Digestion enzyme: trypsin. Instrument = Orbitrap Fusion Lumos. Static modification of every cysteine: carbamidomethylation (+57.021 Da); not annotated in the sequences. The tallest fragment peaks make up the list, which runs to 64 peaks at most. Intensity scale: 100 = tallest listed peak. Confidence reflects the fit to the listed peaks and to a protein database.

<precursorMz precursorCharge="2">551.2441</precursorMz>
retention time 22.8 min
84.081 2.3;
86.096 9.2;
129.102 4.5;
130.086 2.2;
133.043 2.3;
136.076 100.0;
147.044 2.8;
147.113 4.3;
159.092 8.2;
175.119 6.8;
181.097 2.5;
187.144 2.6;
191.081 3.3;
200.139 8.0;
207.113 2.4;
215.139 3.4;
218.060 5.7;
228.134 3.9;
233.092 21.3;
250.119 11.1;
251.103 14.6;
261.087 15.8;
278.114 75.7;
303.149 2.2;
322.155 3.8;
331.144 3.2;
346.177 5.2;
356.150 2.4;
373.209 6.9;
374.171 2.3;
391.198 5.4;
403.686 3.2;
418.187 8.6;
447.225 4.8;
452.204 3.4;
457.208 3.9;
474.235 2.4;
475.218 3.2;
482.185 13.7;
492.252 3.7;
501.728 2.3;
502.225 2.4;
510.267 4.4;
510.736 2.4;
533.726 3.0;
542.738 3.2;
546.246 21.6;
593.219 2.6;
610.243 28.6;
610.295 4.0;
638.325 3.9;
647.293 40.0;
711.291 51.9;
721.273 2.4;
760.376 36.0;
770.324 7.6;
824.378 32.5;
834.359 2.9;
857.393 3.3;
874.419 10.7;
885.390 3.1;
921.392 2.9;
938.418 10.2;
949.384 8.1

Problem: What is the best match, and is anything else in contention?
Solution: YNLTQCM(ox)R (confidence 99%)

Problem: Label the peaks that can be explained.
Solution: Imm-L/I (86.096), Imm-C(cam) (133.043), Imm-Y (136.076), y(1) (175.119), int(LT-CO) (187.144), int(NL-CO) (200.139), int(LT) (215.139), int(NL) (228.134), a(2) (250.119), b(2)-NH3 (261.087), b(2) (278.114), y(2) (322.155), y(5)++ (356.150), b(3)-NH3 (374.171), b(3) (391.198), y(6)-H2O++ (403.686), y(3)-CH4SO (418.187), b(4)-H2O (474.235), b(4)-NH3 (475.218), y(3) (482.185), y(4)-CH4SO (546.246), y(4)-NH3 (593.219), y(4) (610.243), y(5)-CH4SO (647.293), y(5) (711.291), y(6)-CH4SO (760.376), y(6) (824.378), y(7)-CH4SO (874.419), y(7)-NH3 (921.392), y(7) (938.418)

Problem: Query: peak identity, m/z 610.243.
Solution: For m/z 610.243, the assignment is y(4): the last 4 residues (QCMR), charge 1+.